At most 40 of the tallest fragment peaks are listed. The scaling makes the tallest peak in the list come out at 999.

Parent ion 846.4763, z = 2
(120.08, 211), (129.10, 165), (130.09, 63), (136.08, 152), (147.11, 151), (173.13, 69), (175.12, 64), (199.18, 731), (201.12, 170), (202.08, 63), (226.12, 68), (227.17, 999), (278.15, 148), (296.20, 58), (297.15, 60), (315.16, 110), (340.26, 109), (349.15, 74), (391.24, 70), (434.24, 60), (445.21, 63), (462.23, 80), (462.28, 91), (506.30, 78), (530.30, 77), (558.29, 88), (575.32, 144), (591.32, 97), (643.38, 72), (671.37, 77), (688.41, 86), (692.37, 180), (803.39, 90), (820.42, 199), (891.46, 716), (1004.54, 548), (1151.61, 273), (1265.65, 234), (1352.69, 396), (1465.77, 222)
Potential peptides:
- ILLSNFLAQTEALMK - very strong, 99%
Theoretical neutral mass: 1690.9328 Da
Error: +3.1 ppm
Explained intensity: 86%
Backbone bonds with an ion: 13 of 14
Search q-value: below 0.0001
Protein: Glucose-6-phosphate isomerase (100115189, A0A7M6UW58)
Order not fixed by the main ion series: none
Labelled peaks: 120.08 immonium F, 129.10 y1-H2O, 130.09 y1-NH3, 147.11 y1, 173.13 internal LS-CO, 199.18 a2, 201.12 internal LS, 202.08 internal SN, 227.17 b2, 278.15 y2, 297.15 internal LSN-H2O, 315.16 internal LSN, 340.26 b3, 349.15 internal SNF, 391.24 y3, 445.21 internal EALM, 462.28 y4, 591.32 y5, 671.37 b6-NH3, 692.37 y6, 803.39 y7-NH3, 820.42 y7, 891.46 y8, 1004.54 y9, 1151.61 y10, 1265.65 y11, 1352.69 y12, 1465.77 y13

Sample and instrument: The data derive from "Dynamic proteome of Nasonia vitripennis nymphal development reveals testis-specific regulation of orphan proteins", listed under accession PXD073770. Sample from Nasonia vitripennis. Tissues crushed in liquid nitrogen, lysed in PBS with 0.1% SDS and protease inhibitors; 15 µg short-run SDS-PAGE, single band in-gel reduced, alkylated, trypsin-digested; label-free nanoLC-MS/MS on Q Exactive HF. The protease here was trypsin. The instrument in this experiment was Q Exactive HF.